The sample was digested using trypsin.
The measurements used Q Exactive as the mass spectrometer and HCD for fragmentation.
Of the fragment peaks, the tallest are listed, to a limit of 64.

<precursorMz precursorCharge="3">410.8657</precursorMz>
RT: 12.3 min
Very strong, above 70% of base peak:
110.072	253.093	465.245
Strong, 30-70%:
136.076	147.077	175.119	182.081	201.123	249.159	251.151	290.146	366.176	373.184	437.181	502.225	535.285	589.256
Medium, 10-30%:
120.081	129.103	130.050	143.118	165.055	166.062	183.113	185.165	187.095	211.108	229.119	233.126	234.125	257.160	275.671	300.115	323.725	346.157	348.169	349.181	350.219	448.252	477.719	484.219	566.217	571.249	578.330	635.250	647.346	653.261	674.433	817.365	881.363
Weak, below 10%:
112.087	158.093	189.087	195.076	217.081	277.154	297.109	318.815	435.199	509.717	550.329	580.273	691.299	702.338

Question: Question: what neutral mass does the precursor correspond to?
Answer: From (m/z − 1.00728) × 3 we get 1229.575 Da.

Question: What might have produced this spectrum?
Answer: VIHDISEM[Oxidation]DR [almost certain, 99%]

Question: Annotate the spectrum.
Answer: 465.245 b4+; 110.072 immonium H; 175.119 y1+; 437.181 y3+; 373.184 y3-CH4SO+; 366.176 IHD internal; 502.225 y4-CH4SO+; 290.146 y2+; 589.256 y5-CH4SO+; 185.165 a2+; 566.217 y4+; 233.126 b4++; 653.261 y5+; 477.719 y8-CH4SO++; 817.365 y7-CH4SO+; 350.219 b3+; 881.363 y7+; 578.330 b5+; 647.346 b6-H2O+; 635.250 y5-H2O+; 158.093 y1-NH3+; 509.717 y8++; 702.338 y6-CH4SO+; 112.087 immonium R-NH3

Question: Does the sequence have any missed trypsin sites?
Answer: It has none.

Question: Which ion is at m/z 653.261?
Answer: It is y5+ at m/z 653.261: the last 5 residues (SEMDR), charge 1+.